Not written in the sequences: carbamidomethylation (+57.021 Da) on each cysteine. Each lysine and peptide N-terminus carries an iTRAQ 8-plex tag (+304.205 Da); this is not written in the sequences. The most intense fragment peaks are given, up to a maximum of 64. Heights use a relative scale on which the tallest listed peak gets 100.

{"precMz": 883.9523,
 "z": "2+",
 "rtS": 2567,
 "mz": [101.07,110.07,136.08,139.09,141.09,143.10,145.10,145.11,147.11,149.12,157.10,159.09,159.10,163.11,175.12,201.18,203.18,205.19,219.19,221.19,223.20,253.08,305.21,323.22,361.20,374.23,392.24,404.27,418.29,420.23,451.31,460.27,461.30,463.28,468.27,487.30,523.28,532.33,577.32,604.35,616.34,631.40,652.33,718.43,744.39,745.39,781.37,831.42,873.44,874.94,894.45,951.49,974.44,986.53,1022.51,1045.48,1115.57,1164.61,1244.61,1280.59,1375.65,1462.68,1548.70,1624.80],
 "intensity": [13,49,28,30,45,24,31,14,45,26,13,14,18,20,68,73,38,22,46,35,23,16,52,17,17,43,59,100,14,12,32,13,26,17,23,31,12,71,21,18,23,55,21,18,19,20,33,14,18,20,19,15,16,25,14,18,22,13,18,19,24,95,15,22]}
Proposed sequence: SMEEIQEEIAQR
Certainty: 99%
Molecular formula: C66[13C]7H123N20[15N]O27S | Calculated mass: 1765.8823 Da | Mass error: +4.4 ppm | Intensity explained: 25% | Protein match: Peptidyl-prolyl cis-trans isomerase (C7M84_018091, A0A3R7SJT1) | Location: 204-215 | Organism: Penaeus vannamei | Neutral mass: 1765.890 Da | Residues whose order the peaks leave open: I9-Q11
Fragment assignments: 175.12 y1 +R, 487.30 y4 +IAQ, 616.34 y5 +E, 745.39 y6 +E, 873.44 y7 +Q, 986.53 y8 +I, 1115.57 y9 +E, 1244.61 y10 +E, 1375.65 y11 +M, 392.24 b1 +S, 523.28 b2 +M, 652.33 b3 +E, 781.37 b4 +E, 894.45 b5 +I, 1022.51 b6 +Q, 1280.59 b8 +EE, 874.94 precursor-H2O^2, 101.07 Imm-Q

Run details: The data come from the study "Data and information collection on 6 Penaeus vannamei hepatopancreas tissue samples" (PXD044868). The sample derives from Penaeus vannamei. Conditions of this sample: material: hepatopancreas; treatment: white spot syndrome virus infection; time: 12 h post infection. Protease for the digest: trypsin. Instrument | Q Exactive HF.